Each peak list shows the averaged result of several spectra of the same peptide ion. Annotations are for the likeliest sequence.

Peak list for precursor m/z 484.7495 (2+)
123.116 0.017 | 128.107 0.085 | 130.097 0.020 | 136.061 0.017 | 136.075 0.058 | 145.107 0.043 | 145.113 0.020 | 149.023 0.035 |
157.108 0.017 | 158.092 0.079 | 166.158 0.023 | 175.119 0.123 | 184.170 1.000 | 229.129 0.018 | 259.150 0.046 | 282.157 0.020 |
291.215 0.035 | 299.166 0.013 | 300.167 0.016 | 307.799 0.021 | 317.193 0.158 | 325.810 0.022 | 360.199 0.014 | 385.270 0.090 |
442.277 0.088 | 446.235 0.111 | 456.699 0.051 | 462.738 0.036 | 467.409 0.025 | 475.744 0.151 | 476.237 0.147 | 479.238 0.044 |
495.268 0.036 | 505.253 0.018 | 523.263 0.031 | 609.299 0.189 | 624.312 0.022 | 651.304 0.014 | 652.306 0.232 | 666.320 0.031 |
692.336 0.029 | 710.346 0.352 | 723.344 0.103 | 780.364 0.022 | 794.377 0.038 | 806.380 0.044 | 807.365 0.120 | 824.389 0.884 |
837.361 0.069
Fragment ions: 175.119 = y1 | 317.193 = y3 | 446.235 = y4 | 609.299 = y5 | 710.346 = y6 | 259.150 = b1 | 360.199 = b2 | 523.263 = b3 | 652.306 = b4 | 723.344 = b5 | 794.377 = b6 | 157.108 = y1-H2O | 158.092 = y1-NH3 | 229.129 = y2-NH3 | 300.167 = y3-NH3 | 692.336 = y6-H2O | 505.253 = b3-H2O | 495.268 = a3 | 624.312 = a4 | 475.744 = precursor-H2O++ | 476.237 = precursor-NH3++ | 136.075 = imm Y | 145.107 = tag ion
What it could be:
- [iTRAQ4plex]-NTYEAAR [firm]
Chemical formula: C38[13C]3H65N12[15N]O14 | Monoisotopic mass: 967.4845 Da | Explained intensity: 42% | Bonds covered: 6 of 6 | Order not fixed by the main ion series: none

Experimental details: This sample is of Plasmodium falciparum origin. Which fragmentation method? HCD.